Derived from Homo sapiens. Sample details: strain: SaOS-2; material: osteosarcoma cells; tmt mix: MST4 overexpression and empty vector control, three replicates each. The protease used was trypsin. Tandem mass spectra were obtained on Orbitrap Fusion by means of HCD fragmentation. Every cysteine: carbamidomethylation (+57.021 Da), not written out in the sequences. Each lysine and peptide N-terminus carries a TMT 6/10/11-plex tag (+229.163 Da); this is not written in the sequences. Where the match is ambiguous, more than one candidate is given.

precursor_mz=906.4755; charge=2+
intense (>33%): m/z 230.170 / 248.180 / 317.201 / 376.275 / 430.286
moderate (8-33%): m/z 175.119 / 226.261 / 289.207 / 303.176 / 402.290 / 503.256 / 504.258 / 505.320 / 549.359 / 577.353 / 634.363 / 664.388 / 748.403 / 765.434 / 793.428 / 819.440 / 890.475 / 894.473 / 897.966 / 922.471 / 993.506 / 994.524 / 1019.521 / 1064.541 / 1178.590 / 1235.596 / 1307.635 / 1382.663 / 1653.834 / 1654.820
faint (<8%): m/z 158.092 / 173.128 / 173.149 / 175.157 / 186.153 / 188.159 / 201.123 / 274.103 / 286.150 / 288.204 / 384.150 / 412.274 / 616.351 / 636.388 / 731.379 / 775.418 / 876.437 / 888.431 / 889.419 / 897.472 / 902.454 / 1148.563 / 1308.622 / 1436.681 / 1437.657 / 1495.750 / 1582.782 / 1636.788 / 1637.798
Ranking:
#1 SLFSEEAANEEK (prob. 0.99)
Mods: only the fixed ones
Formula: C73[13C]8H128N16[15N]2O28
Precursor error: +0.5 ppm
Intensity explained: 69%
Cleavages seen: 11 of 11
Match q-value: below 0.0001
Protein match: Steroid receptor RNA activator 1 (SRA1, Q9HD15)
Residues: 195-206
Neutral mass: 1810.936 Da
Peak labels: tag ion 230.170, a1 289.207, b1 317.201, y1 376.275, a2 402.290, b2-H2O 412.274, b2 430.286, y2 505.320, a3 549.359, b3 577.353, y3-H2O 616.351, y3 634.363, a4 636.388, b4 664.388, y4-NH3 731.379, y4 748.403, a5 765.434, b5-H2O 775.418, b5 793.428, y5 819.440, y6 890.475, a6 894.473, parent-H2O^2 897.472, parent-NH3^2 897.966, b6 922.471, b7 993.506, y7 1019.521, b8 1064.541, y8 1148.563, b9 1178.590, y9 1235.596, b10 1307.635, y10 1382.663, b11 1436.681, y11 1495.750